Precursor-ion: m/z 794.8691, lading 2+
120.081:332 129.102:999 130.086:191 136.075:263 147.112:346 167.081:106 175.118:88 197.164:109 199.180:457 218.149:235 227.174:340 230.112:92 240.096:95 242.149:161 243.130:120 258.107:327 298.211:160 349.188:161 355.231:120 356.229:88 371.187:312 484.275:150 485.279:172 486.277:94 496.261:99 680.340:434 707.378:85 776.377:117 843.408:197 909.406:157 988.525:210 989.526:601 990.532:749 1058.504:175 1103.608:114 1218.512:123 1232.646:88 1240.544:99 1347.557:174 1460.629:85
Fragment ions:
m/z 120.081: imm(F)
m/z 129.102: y1-H2O
m/z 130.086: y1-NH3
m/z 136.075: imm(Y)
m/z 147.112: y1
m/z 218.149: y2
m/z 349.188: y3
m/z 496.261: y4
m/z 680.340: y6
m/z 843.408: y7
m/z 909.406: b7
m/z 1218.512: y10
m/z 1240.544: b10
m/z 1347.557: y11
m/z 1460.629: y12
First choice: KLEMEDYPSFMAK - 0.99
PTMs: none | Explained intensity: 43% | Protein match: Protein AATF (Aatf, Q9JKX4) | Protein positions: 308-320 | Neutral mass: 1587.724 Da

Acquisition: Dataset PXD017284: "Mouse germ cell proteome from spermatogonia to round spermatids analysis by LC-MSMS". The sample originates from Mus musculus. Conditions of this sample: material: male germ cells; fraction: fraction 2. Digestion protease: trypsin. MS instrument: Q Exactive HF | fragmentation: HCD.